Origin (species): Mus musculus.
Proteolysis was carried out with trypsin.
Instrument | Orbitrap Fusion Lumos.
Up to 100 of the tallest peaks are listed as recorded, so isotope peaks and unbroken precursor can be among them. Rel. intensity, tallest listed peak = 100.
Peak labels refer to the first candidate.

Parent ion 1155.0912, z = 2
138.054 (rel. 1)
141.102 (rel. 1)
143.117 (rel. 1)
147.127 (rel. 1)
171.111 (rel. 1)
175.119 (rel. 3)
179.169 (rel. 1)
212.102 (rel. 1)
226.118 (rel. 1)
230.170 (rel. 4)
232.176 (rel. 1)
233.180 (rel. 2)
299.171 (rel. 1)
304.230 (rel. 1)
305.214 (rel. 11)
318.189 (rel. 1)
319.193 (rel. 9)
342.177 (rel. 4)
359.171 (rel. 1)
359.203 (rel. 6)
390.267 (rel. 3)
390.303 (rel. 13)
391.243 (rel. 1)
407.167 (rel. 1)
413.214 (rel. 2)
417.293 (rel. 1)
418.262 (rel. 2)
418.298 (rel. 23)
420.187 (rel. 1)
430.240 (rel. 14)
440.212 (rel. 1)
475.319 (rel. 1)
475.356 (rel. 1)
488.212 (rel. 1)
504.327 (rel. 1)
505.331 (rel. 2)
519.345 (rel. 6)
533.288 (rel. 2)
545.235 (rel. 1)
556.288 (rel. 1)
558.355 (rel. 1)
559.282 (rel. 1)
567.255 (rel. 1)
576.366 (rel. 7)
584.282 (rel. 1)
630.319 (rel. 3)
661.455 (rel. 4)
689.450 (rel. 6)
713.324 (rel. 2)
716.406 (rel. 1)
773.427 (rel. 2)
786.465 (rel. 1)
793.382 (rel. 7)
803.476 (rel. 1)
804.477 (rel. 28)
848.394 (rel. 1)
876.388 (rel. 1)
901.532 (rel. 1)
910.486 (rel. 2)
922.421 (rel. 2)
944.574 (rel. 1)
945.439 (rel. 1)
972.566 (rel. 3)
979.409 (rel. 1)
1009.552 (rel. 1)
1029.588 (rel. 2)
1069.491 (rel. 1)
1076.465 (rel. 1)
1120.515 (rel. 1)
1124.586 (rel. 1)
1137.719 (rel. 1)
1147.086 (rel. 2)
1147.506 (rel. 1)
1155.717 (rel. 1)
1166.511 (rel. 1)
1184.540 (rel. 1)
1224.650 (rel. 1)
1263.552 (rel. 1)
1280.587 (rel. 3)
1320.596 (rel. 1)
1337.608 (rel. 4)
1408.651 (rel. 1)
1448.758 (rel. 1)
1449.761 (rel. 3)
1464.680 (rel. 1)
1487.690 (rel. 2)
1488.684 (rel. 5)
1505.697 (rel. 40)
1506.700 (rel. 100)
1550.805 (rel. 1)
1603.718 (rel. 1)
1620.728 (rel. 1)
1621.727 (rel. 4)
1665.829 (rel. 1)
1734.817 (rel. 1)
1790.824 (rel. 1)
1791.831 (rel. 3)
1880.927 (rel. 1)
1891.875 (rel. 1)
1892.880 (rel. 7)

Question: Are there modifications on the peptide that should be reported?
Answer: Yes, the following: a TMTpro tag on the N-terminus.

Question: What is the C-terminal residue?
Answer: Arginine [R].

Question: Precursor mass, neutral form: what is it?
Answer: That works out to 2308.168 Da: (m/z − 1.00728) × 2.

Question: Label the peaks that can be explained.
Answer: internal-GL-CO = 143.117, internal-GL = 171.111, y1 = 175.119, internal-PN = 212.102, internal-PAG = 226.118, intact tag = 305.214, y3-NH3 = 342.177, internal-PNF = 359.171, y3 = 359.203, a1 = 390.303, y4-NH3 = 413.214, b1 = 418.298, y4 = 430.240, internal-PNFE = 488.212, b2 = 519.345, b3-H2O = 558.355, y5 = 559.282, b3 = 576.366, internal-PAGPNF = 584.282, y6 = 630.319, a4 = 661.455, b4 = 689.450, b5-H2O = 786.465, y7 = 793.382, b5 = 804.477, b6 = 901.532, y8 = 922.421, a7 = 944.574, b7 = 972.566, b8 = 1029.588, y9 = 1069.491, y10-NH3 = 1166.511, y11-NH3 = 1263.552, y11 = 1280.587, y12 = 1337.608, y13 = 1408.651, y14-H2O = 1487.690, y14-NH3 = 1488.684, y14 = 1505.697, y15 = 1620.728, y17 = 1790.824, y18 = 1891.875

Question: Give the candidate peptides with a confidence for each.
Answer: {"(tmtpro)-ITGLDPAGPNFEYAEAPSR": "almost certain"}

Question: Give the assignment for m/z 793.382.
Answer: m/z 793.382 represents y7, namely the last 7 residues (YAEAPSR), charge 1+.